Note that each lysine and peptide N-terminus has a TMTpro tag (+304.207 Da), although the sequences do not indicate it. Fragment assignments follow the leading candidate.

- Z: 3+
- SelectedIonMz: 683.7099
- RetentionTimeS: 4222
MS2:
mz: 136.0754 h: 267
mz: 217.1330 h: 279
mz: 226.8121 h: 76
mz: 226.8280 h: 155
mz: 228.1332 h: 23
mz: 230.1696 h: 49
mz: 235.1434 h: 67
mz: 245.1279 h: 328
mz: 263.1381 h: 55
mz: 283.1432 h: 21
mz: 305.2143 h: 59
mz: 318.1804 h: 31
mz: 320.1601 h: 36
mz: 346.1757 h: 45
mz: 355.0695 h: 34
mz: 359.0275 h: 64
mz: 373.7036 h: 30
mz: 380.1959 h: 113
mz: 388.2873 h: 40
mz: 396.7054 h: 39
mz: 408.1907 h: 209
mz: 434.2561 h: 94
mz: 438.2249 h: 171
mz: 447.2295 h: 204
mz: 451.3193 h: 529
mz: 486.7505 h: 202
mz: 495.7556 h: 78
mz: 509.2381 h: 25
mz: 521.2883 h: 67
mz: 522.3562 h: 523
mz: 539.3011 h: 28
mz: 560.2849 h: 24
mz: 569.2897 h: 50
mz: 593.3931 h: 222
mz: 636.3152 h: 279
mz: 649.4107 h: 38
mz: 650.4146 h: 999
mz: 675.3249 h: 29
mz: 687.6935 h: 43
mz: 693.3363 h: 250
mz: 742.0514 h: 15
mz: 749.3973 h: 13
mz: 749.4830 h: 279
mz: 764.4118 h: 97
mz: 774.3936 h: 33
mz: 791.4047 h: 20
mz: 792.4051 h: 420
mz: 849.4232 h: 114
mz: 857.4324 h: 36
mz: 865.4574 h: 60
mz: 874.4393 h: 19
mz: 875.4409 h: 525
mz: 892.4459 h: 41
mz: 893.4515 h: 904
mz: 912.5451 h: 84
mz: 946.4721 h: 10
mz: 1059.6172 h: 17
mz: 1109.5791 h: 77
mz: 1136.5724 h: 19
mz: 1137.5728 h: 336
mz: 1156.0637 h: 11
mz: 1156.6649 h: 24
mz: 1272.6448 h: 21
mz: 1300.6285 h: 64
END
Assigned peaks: 451.3193 y1+ +K | 522.3562 y2+ +A | 593.3931 y3+ +A | 650.4146 y4+ +G | 749.4830 y5+ +V | 912.5451 y6+ +Y | 1059.6172 y7+ +F | 1156.6649 y8+ +P | 434.2561 b1+ +E | 521.2883 b2+ +S | 636.3152 b3+ +N[+0.9840] | 693.3363 b4+ +G | 792.4051 b5+ +V | 893.4515 b6+ +T | 1137.5728 b8+ +PF | 1300.6285 b9+ +Y | 675.3249 b4-H2O+ | 774.3936 b5-H2O+ | 875.4409 b6-H2O+ | 764.4118 a5+ | 865.4574 a6+ | 1109.5791 a8+ | 1272.6448 a9+ | 217.1330 internal-PF-CO | 228.1332 internal-VGA | 235.1434 internal-YV-CO | 245.1279 internal-PF | 263.1381 internal-YV | 320.1601 internal-YVG | 346.1757 internal-TPF | 408.1907 internal-PFY | 509.2381 internal-TPFY | 136.0754 imm Y | 305.2143 tag ion
Peptide matches:
#1 ESN[+0.9840]GVTPFYVGAAK	confident, 99%
Modified residues: deamidation on N3
Chemical formula: C81[13C]14H147N17[15N]4O28
Theoretical neutral mass: 2048.1076 Da
Explained intensity: 80%
Organism: Bdellovibrio bacteriovorus
Observed mass: 2048.108 Da
Residues the ladder does not order: none

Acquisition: Protease for the digest: trypsin. The measurements were made on Orbitrap Fusion Lumos.